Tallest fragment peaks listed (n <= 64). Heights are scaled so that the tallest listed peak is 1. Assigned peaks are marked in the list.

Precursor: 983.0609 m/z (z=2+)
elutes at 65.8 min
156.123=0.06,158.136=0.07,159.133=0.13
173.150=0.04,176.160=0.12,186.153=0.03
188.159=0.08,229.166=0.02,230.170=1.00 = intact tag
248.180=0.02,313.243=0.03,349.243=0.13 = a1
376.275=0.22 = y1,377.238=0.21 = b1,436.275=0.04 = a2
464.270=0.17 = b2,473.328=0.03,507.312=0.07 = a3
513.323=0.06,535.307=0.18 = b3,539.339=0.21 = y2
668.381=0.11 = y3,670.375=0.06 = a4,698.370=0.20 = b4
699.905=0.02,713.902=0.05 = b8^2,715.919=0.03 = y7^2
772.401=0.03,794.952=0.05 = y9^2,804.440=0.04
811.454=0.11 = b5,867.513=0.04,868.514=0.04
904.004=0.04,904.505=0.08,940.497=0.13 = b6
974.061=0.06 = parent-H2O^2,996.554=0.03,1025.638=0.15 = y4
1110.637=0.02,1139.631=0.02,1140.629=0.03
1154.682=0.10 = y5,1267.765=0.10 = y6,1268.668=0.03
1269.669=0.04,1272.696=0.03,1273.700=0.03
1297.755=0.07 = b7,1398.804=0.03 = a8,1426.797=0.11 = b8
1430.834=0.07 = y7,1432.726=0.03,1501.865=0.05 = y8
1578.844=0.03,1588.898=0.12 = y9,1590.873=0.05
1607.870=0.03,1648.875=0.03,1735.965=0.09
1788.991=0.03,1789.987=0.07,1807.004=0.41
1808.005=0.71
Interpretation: [+229.1629]-FSAYLEK[+229.1629]EYK[+229.1629] (near certain, 99%)
Explained intensity: 59%; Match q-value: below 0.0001; Protein: Alpha-1,4 glucan phosphorylase (PYGM, B9A9U9)

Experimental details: Sample origin: Equus caballus. Conditions of this sample: strain: Warmblood; material: gluteus medius muscle; mixed groups: myofibrillar myopathy and control horses in one TMT10 set; extract: RIPA buffer protein extract, tryptic peptides. The digest was prepared with trypsin. The peptides were measured on Q Exactive HF.